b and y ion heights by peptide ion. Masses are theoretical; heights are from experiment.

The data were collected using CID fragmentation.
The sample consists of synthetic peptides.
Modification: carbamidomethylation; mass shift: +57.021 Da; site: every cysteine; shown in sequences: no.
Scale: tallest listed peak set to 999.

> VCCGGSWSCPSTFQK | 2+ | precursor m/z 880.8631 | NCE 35
707.372:999 [y6];
954.435:585 [y8];
751.314:408 [y13^2+];
867.403:362 [y7];
1140.514:325 [y9];
1501.620:249 [y13];
1054.354:238 [b9];
1341.589:195 [y12];
831.329:182 [y14^2+];
1227.546:145 [y10];
807.291:143 [b7];
1284.568:105 [y11];
523.287:77 [y4];
422.240:77 [y3];
1614.613:66 [b14];
1339.486:54 [b12];
621.212:47 [b6];
1486.555:44 [b13];
1238.439:41 [b11];
420.137:37 [b3];
534.180:37 [b5];
610.320:35 [y5];
260.106:24 [b2];
671.298:24 [y12^2+];
894.323:23 [b8];
275.171:16 [y2];
1151.407:15 [b10];
477.158:14 [b4];
614.277:7 [y10^2+];
1661.651:4 [y14];
434.205:3 [y7^2+]

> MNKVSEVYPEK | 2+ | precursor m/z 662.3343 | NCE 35
851.415:999 [y7];
950.483:771 [y8];
951.460:596 [b8];
473.254:401 [b4];
373.208:370 [y3];
536.271:328 [y4];
539.793:314 [y9^2+];
635.340:188 [y5];
788.397:182 [b7];
596.814:170 [y10^2+];
374.186:165 [b3];
1078.578:154 [y9];
764.383:103 [y6];
1177.556:92 [b10];
689.329:89 [b6];
246.091:67 [b2];
1192.621:33 [y10];
560.286:32 [b5];
276.155:30 [y2];
1048.513:29 [b9];
524.760:8 [b9^2+];
426.211:3 [y7^2+];
476.234:3 [b8^2+];
318.174:2 [y5^2+]

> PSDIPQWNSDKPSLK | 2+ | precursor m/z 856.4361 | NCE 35
1299.669:999 [y11];
650.338:350 [y11^2+];
706.880:330 [y12^2+];
572.377:229 [y5];
1140.496:219 [b10];
300.119:187 [b3];
413.203:157 [b4];
444.282:157 [y4];
1268.591:108 [b11];
824.394:101 [b7];
888.479:96 [y8];
1074.558:89 [y9];
774.436:77 [y7];
764.394:72 [y13^2+];
1202.616:38 [y10];
783.383:33 [b14^2+];
687.404:26 [y6];
807.910:25 [y14^2+];
938.437:21 [b8];
1412.753:20 [y12];
638.314:18 [b6];
1565.759:12 [b14];
1452.675:12 [b13];
510.256:12 [b5];
601.812:11 [y10^2+];
726.841:8 [b13^2+];
1527.780:7 [y13];
1025.469:7 [b9];
537.783:6 [y9^2+];
347.229:6 [y3];
260.197:5 [y2];
634.799:4 [b11^2+];
683.325:4 [b12^2+];
1365.643:3 [b12];
1614.812:2 [y14];
387.721:1 [y7^2+]

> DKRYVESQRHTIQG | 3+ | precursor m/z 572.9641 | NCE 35
757.397:999 [b12^2+];
563.294:267 [b4];
555.289:177 [y5];
650.331:99 [b10^2+];
700.855:92 [b11^2+];
204.098:64 [y2];
463.744:63 [y8^2+];
791.405:46 [b6];
503.751:39 [b8^2+];
737.381:30 [y12^2+];
659.331:26 [y11^2+];
317.182:15 [y3];
711.390:15 [y6];
581.802:12 [b9^2+];
418.230:11 [y4];
400.230:9 [b3];
244.129:8 [b2];
821.426:8 [b13^2+];
396.206:7 [b6^2+];
420.228:7 [y7^2+];
839.448:6 [y7];
439.722:5 [b7^2+];
662.362:5 [b5];
282.150:4 [b4^2+];
926.480:4 [y8];
356.198:4 [y6^2+];
278.148:3 [y5^2+];
801.429:3 [y13^2+];
577.799:2 [y10^2+];
1006.495:2 [b8];
878.437:2 [b7];
1055.523:2 [y9];
1162.596:1 [b9];
1154.591:1 [y10];
1299.655:1 [b10];
1317.655:1 [y11]

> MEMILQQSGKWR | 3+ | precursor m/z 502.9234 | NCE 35
623.840:999 [y10^2+];
688.361:344 [y11^2+];
261.090:122 [b2];
558.320:120 [y9^2+];
392.131:44 [b3];
445.236:41 [y7^2+];
761.405:29 [y6];
381.206:14 [y6^2+];
633.347:13 [y5];
618.299:7 [b5];
361.198:7 [y2];
546.315:6 [y4];
317.177:4 [y5^2+];
245.150:4 [y3^2+];
489.293:3 [y3];
746.358:3 [b6];
889.464:2 [y7];
874.416:2 [b7];
175.119:2 [y1];
273.661:2 [y4^2+];
1002.548:1 [y8];
961.448:1 [b8];
1115.632:1 [y9];
1018.470:1 [b9];
1146.565:1 [b10];
181.103:1 [y2^2+];
501.778:1 [y8^2+]

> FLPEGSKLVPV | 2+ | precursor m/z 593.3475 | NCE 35
463.271:999 [y9^2+];
971.556:548 [b9];
215.139:283 [y2];
925.535:118 [y9];
261.160:37 [b2];
534.808:25 [b10^2+];
699.440:16 [y7];
486.282:13 [b9^2+];
872.488:13 [b8];
314.207:9 [y3];
487.255:9 [b4];
642.419:5 [y6];
828.483:5 [y8];
631.309:5 [b6];
555.386:4 [y5];
544.277:4 [b5];
759.404:4 [b7];
519.813:2 [y10^2+];
358.213:2 [b3];
436.747:1 [b8^2+];
427.292:1 [y4];
1068.609:1 [b10];
1038.619:1 [y10]

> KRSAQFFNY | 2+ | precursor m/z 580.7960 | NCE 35
490.259:999 [b8^2+];
865.468:863 [b7];
571.331:560 [b5];
718.320:467 [y5];
718.399:467 [b6];
296.124:278 [y2];
433.238:240 [b7^2+];
443.193:192 [y3];
443.272:192 [b4];
1032.490:107 [y8];
285.203:76 [b2];
979.511:74 [b8];
359.703:66 [b6^2+];
372.235:44 [b3];
182.081:35 [y1];
516.749:34 [y8^2+];
876.389:29 [y7];
590.261:26 [y4];
789.357:13 [y6];
286.169:6 [b5^2+];
222.140:1 [b4^2+]

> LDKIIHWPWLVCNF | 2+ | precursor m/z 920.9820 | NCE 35
906.520:999 [b7];
1401.804:928 [b11];
838.392:812 [y6];
838.443:812 [b13^2+];
935.444:607 [y7];
720.440:541 [b6];
1302.736:531 [b10];
1121.524:510 [y8];
806.927:421 [y12^2+];
781.421:418 [b12^2+];
1258.583:370 [y9];
440.160:351 [y3];
1189.652:268 [b9];
583.381:174 [b5];
701.406:146 [b11^2+];
470.297:139 [b4];
539.228:131 [y4];
652.312:125 [y5];
1371.667:116 [y10];
1003.572:74 [b8];
864.440:59 [y13^2+];
1484.751:54 [y11];
1561.835:50 [b12];
742.879:39 [y11^2+];
357.213:36 [b3];
280.129:30 [y2];
651.872:29 [b10^2+];
595.329:22 [b9^2+];
629.795:21 [y9^2+];
686.337:11 [y10^2+];
1612.846:7 [y12];
502.290:6 [b8^2+];
1675.878:1 [b13];
1727.873:1 [y13]

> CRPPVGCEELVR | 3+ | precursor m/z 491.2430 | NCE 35
578.295:999 [y10^2+];
414.186:948 [b7^2+];
414.192:948 [b3];
645.357:832 [y5];
610.313:762 [b5];
478.707:748 [b8^2+];
431.708:700 [y7^2+];
516.314:676 [y4];
862.409:558 [y7];
317.139:446 [b2];
543.229:434 [b9^2+];
403.197:408 [y6^2+];
256.126:405 [b4^2+];
599.771:393 [b10^2+];
667.334:366 [b6];
387.271:324 [y3];
649.305:281 [b11^2+];
305.660:272 [b5^2+];
334.171:226 [b6^2+];
274.187:215 [y2];
175.119:153 [y1];
805.387:126 [y6];
827.365:101 [b7];
529.769:70 [y9^2+];
207.600:46 [b3^2+];
956.408:28 [b8];
656.346:25 [y11^2+];
323.182:25 [y5^2+];
961.477:19 [y8];
511.245:19 [b4];
481.242:18 [y8^2+];
159.073:10 [b2^2+];
1085.450:9 [b9];
194.139:4 [y3^2+];
1198.534:3 [b10]